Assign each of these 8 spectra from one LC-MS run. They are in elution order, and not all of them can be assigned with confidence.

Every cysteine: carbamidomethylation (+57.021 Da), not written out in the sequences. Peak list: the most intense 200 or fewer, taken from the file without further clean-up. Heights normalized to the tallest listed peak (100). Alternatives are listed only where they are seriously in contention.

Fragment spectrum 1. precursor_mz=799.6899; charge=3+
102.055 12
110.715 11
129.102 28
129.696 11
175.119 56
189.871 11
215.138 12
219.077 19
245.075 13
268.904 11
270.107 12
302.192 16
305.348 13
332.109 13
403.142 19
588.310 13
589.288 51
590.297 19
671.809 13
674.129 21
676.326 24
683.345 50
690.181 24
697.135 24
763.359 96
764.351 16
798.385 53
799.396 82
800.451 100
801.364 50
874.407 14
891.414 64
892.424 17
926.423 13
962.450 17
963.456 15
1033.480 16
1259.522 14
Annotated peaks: immonium E (102.06); y1 (175.12); internal-M(ox)A (219.08); internal-ED (245.08); b3-H2O (270.11); internal-SED (332.11); b4 (403.14); y5 (589.29); y6 (676.33); y7 (763.36); y8 (891.41); y8+i (892.42); y9 (962.45); y9+i (963.46); y10 (1033.48)
Match: ASEDVGKDLDGEM(ox)AAQSSPETSR via the M+1 peak
P(correct): 90%
Explained intensity: 42% | Residues whose order the peaks leave open: A1-D4, V5-M13, P19-S22

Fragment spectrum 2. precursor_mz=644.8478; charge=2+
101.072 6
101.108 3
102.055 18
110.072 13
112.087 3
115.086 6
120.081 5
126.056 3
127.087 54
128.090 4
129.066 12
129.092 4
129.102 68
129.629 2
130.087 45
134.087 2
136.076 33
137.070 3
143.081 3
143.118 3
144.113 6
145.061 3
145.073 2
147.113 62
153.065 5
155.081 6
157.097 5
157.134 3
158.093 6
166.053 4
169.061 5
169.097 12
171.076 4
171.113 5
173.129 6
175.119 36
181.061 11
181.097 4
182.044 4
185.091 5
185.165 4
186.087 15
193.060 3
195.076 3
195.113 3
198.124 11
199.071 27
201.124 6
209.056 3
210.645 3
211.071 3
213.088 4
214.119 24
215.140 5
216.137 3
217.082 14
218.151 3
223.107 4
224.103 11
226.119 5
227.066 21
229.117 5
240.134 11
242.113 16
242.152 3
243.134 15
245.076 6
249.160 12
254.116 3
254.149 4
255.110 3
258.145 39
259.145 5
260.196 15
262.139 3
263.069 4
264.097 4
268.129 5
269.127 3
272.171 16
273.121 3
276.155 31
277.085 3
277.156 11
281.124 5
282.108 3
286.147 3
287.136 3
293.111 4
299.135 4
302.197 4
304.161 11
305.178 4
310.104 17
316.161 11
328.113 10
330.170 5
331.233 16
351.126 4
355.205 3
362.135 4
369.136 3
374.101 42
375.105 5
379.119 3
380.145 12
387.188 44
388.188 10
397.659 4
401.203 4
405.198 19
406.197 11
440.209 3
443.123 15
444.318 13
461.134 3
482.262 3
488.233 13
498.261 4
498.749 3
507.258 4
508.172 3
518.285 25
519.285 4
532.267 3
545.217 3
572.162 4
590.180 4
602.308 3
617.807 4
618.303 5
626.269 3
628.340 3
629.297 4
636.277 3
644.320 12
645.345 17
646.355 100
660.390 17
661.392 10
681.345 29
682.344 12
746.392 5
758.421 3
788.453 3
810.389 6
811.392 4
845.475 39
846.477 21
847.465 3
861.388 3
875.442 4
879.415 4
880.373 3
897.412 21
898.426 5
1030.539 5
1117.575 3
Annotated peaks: immonium Q (101.07); immonium K (101.11); immonium E (102.06); y1-H2O (129.10); y1-NH3 (130.09); a1 (144.11); y1 (147.11); b2-NH3 (242.11); internal-SGQ-H2O (255.11); b2 (259.15); y2 (260.20); internal-SGQ (273.12); b3-NH3 (299.14); b3 (316.16); y3 (331.23); internal-SELA (401.20); y4 (444.32); y10-NH3^2 (507.26); b6 (629.30); y6 (660.39); y6+i (661.39); y7 (788.45); y8 (845.48); y8+i (846.48); y10 (1030.54); y11 (1117.58)
Match: K(carb)SGQGQSELALK
P(correct): 90%
Precursor mass error: +2.1 ppm | Explained intensity: 25% | Residues whose order the peaks leave open: S7-E8

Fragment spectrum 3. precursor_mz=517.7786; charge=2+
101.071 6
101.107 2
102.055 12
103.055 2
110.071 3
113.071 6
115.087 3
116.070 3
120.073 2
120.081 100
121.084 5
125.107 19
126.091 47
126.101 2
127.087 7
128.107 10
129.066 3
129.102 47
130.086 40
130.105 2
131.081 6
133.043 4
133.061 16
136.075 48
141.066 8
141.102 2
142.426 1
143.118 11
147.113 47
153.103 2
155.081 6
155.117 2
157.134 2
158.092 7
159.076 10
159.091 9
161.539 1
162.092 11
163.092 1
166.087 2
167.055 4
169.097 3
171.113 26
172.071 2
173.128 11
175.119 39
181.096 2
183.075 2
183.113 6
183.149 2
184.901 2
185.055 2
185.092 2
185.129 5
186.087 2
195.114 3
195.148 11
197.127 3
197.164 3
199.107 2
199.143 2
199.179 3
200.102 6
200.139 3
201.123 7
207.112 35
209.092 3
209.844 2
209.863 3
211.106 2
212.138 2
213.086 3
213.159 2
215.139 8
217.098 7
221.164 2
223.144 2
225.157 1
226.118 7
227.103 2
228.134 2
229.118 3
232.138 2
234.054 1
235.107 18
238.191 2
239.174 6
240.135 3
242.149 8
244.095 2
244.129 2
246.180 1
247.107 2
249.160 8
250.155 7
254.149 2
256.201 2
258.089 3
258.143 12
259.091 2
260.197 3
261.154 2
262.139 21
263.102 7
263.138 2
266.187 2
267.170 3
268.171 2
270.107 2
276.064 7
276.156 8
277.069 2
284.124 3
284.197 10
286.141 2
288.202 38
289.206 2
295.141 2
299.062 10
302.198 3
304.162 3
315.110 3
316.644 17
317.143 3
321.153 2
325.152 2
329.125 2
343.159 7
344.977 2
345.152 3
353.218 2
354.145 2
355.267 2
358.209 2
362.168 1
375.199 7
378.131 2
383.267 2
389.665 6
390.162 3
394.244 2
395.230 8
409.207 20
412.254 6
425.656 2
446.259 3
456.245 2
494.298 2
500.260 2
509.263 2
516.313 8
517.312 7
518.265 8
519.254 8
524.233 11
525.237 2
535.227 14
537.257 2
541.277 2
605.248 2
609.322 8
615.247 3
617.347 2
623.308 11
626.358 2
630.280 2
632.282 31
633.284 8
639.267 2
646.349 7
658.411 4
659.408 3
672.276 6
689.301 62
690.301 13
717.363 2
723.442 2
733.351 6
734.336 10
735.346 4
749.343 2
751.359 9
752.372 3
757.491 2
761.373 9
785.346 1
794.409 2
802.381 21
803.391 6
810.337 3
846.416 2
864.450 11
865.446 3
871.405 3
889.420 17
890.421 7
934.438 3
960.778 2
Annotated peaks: immonium Q (101.07); immonium K (101.11); immonium F (120.08); immonium F+i (121.08); y1-H2O (129.10); y1-NH3 (130.09); y1-H2O+i (130.11); a1 (143.12); y1 (147.11); b1 (171.11); y2-H2O (244.13); a2 (256.20); y2 (262.14); b2-H2O (266.19); b2-NH3 (267.17); b2 (284.20); internal-QVD (343.16); internal-VDF (362.17); internal-DFD (378.13); b3-H2O (394.24); b3-NH3 (395.23); y3 (409.21); b3 (412.25); internal-LQVD (456.25); b4-NH3 (494.30); prec-NH3^2 (509.26); y4 (524.23); y4+i (525.24); b5-NH3 (609.32); y5 (623.31); y6-H2O (733.35); y6-NH3 (734.34); y6 (751.36); y7 (864.45); y7+i (865.45)
Match: (ac)-KLQVDFDK
P(correct): 90%
Precursor mass error: -1.7 ppm | Explained intensity: 31% | Residues whose order the peaks leave open: none

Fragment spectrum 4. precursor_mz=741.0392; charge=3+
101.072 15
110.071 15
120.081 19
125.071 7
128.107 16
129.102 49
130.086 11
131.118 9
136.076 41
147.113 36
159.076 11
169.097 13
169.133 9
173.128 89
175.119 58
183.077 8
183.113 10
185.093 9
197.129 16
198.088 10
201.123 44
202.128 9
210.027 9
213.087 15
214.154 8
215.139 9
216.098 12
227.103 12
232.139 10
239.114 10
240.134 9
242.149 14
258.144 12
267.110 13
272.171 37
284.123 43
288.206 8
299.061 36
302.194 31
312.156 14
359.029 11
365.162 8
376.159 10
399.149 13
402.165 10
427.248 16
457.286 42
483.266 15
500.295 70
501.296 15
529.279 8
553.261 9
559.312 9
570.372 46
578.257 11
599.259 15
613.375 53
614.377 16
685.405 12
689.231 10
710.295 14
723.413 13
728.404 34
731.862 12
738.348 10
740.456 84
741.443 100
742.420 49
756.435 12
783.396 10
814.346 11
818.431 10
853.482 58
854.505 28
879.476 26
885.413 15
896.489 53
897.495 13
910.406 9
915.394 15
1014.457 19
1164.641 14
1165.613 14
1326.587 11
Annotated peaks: no assignments
Match: no confident match

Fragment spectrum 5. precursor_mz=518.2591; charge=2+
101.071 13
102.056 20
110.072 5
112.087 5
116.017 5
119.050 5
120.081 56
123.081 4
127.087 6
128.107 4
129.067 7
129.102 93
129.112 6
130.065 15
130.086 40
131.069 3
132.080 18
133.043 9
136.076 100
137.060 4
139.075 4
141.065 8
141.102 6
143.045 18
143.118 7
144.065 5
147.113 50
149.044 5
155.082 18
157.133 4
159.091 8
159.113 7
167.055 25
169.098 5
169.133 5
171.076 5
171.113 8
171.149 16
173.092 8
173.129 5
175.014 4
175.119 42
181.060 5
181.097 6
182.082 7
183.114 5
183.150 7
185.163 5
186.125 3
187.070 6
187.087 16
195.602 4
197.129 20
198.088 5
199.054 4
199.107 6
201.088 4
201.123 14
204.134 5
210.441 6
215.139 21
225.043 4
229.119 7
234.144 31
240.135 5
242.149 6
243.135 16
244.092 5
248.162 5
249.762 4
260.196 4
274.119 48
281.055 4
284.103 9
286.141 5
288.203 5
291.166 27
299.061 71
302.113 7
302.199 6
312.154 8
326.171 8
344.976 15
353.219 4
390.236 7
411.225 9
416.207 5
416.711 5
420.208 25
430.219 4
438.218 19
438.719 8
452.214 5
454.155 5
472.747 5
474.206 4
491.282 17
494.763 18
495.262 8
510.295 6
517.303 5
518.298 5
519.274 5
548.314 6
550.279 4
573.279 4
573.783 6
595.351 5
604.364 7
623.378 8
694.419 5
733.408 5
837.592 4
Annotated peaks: immonium E (102.06); y1-H2O (129.10); y1-NH3 (130.09); y1 (147.11); immonium W (159.09); y2 (234.14); a2 (274.12); b2-H2O (284.10); y3 (291.17); b2 (302.11); y4 (390.24); y5 (491.28); y6 (604.36); y7 (733.41)
Match: DWEITVGSK via the M+1 peak
P(correct): 90%
Explained intensity: 27% | Residues whose order the peaks leave open: D1-W2

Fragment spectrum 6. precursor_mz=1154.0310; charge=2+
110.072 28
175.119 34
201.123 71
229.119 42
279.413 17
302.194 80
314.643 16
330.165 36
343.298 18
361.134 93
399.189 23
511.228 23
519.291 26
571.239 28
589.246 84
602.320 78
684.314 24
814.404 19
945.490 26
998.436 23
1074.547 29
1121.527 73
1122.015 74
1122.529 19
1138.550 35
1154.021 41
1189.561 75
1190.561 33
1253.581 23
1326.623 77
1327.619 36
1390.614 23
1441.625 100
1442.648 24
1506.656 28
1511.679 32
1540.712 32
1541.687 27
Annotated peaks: immonium H (110.07); y1 (175.12); a2 (201.12); b2 (229.12); b3 (330.17); internal-TSGD (361.13); b4-H2O (399.19); y5 (519.29); b6-H2O (571.24); b6 (589.25); y6-CH4SO (602.32); b7-H2O (684.31); y10-CH4SO (1074.55); y10-NH3 (1121.53); y10-NH3+i (1122.53); y10 (1138.55); y11-CH4SO (1189.56); y11-CH4SO+i (1190.56); y11 (1253.58); y12-CH4SO (1326.62); y12-CH4SO+i (1327.62); y12 (1390.61); b14 (1511.68)
Match: DLTSGDIVDHDETLEM(ox)SGSIR via the M+1 peak
P(correct): 90%
Explained intensity: 65% | Residues whose order the peaks leave open: D1-L2, S4-D6, I7-D9, E12-L14, E15-M16, S17-I20

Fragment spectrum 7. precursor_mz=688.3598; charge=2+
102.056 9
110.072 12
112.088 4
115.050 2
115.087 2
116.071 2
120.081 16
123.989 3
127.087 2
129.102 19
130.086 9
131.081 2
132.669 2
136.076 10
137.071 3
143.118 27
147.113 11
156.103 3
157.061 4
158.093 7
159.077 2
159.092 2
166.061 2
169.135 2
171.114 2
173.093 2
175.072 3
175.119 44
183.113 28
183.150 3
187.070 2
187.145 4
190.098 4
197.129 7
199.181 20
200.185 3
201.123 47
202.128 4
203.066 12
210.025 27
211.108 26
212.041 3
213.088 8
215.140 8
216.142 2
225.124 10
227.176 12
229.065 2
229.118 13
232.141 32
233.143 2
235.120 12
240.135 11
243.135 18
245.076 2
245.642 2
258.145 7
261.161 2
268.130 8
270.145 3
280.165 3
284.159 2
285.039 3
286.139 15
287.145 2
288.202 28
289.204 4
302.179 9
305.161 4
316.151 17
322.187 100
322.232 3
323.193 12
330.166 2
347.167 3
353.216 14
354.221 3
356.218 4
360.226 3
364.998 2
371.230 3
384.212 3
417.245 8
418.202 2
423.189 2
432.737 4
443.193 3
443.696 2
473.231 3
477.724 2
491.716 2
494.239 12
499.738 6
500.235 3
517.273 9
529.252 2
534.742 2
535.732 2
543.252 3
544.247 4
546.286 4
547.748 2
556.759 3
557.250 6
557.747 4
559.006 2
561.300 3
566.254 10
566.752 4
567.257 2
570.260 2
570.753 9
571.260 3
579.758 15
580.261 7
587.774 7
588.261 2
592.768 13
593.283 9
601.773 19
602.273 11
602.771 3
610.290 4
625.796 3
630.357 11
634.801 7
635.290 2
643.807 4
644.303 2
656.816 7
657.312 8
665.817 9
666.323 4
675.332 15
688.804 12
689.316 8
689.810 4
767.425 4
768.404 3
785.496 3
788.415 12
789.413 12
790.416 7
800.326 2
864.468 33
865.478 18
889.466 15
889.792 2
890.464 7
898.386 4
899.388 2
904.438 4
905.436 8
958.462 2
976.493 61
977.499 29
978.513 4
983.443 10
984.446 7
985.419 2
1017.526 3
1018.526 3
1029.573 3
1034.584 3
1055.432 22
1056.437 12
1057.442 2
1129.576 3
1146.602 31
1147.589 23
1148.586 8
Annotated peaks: a1 (102.06); immonium R-NH3 (112.09); y1-NH3 (158.09); y1 (175.12); a2 (201.12); a2+i (202.13); b2-H2O (211.11); b2 (229.12); a3 (258.15); b3-H2O (268.13); b3 (286.14); b3+i (287.15); y3 (417.25); y4 (546.29); y5-H2O (657.31); y5 (675.33); y6 (788.42); y6+i (789.41); y6+2i (790.42); y7 (889.47); y7+i (890.46); b9 (958.46); y8 (976.49); y8+i (977.50); y10-NH3 (1129.58); y10 (1146.60)
Match: EVGISTLEELER via the M+1 peak
P(correct): 99%
Explained intensity: 27% | Residues whose order the peaks leave open: E1-V2, L10-E11

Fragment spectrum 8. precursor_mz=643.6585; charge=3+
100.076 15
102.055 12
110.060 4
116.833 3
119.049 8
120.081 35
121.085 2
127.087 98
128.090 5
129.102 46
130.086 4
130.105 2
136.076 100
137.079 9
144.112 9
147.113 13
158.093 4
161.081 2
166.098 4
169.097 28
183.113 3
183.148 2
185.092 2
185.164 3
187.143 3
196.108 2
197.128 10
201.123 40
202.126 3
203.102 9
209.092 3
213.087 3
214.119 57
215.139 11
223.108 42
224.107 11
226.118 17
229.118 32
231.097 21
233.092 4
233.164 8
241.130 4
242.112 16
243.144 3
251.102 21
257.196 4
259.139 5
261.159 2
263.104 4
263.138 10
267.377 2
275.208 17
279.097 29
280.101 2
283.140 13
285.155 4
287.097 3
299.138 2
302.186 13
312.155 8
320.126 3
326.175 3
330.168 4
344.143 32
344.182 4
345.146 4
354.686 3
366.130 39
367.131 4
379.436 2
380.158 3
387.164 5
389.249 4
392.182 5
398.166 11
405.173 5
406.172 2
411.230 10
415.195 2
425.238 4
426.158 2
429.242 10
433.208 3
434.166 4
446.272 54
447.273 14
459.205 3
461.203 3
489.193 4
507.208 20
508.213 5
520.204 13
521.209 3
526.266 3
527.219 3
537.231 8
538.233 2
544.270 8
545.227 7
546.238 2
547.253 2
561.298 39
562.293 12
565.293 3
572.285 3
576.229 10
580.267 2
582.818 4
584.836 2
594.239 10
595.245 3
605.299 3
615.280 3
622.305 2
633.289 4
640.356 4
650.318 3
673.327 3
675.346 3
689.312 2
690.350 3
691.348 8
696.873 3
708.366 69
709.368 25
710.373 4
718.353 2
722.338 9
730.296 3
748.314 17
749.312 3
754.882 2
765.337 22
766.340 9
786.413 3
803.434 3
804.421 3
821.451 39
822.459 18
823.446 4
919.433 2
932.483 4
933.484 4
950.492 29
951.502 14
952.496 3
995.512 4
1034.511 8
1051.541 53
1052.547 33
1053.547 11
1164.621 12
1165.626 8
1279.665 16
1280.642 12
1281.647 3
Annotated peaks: immonium E (102.06); immonium F (120.08); immonium F+i (121.09); y1-H2O (129.10); y1-NH3 (130.09); y1-H2O+i (130.11); immonium Y (136.08); immonium Y+i (137.08); a1 (144.11); y1 (147.11); internal-IT-CO (187.14); internal-IT-H2O (197.13); internal-DL-CO (201.12); internal-DL-CO+i (202.13); internal-TE-CO (203.10); internal-TE-H2O (213.09); internal-IT (215.14); internal-SY-CO (223.11); internal-DL (229.12); internal-TE (231.10); internal-SY-H2O (233.09); internal-IF-CO (233.16); b2-H2O (241.13); b2-NH3 (242.11); internal-NK (243.14); internal-SY (251.10); y2-H2O (257.20); b2 (259.14); internal-IF (261.16); internal-FD (263.10); y2 (275.21); internal-YD (279.10); internal-YD+i (280.10); internal-DGN (287.10); internal-DIT-H2O (312.16); internal-FDG (320.13); internal-DIT (330.17); internal-DLD (344.14); internal-ITE (344.18); internal-DLD+i (345.15); y6^2 (354.69); internal-SYD (366.13); internal-SYD+i (367.13); y3 (389.25); internal-YDL (392.18); b3-NH3 (405.17); y7^2 (411.23); internal-DGNK (415.20); y4-NH3 (429.24); internal-IFDG (433.21); internal-FDGN (434.17); y4 (446.27); y4+i (447.27); internal-DITE (459.21); internal-YDLD (507.21); internal-YDLD+i (508.21); b4-NH3 (520.20); b4-NH3+i (521.21); y9^2 (526.27); b4 (537.23); b4+i (538.23); y5-NH3 (544.27); b9-NH3^2 (546.24); y5 (561.30); y10^2 (582.82); b5-NH3 (633.29); b5 (650.32); y6-H2O (690.35); y6-NH3 (691.35); y12^2 (696.87); y6 (708.37); y6+i (709.37); y6+2i (710.37); b6-NH3 (748.31); b6-NH3+i (749.31); b6 (765.34); b6+i (766.34); y7-H2O (803.43); y7-NH3 (804.42); y7 (821.45); y7+i (822.46); y8-H2O (932.48); y8-H2O+i (933.48); y8 (950.49); y8+i (951.50); y9-NH3 (1034.51); y9 (1051.54); y9+i (1052.55); y9+2i (1053.55); y10 (1164.62); y10+i (1165.63); y11 (1279.67)
Match: (carb)-KSYDLDITEIFDGNKK
P(correct): 60%
Could also be: K(carb)SYDLDITEIFDGNKK, probability 30%

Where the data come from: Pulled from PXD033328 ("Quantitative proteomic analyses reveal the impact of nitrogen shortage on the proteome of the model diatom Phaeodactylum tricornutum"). Species: Phaeodactylum tricornutum. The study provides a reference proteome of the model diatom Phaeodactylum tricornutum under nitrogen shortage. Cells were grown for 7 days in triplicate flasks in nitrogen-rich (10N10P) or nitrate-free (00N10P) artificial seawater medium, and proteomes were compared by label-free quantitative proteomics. 20 µg protein stacked in NuPAGE gel, in-gel trypsin digestion, tip-based strong cation exchange into 4 fractions, C18 desalting; nanoLC (Reprosil C18, 140 min gradient) on Q Exactive HF, data-dependent MS/MS. The protein sample was treated with trypsin for digestion. These are HCD spectra acquired on Q Exactive HF.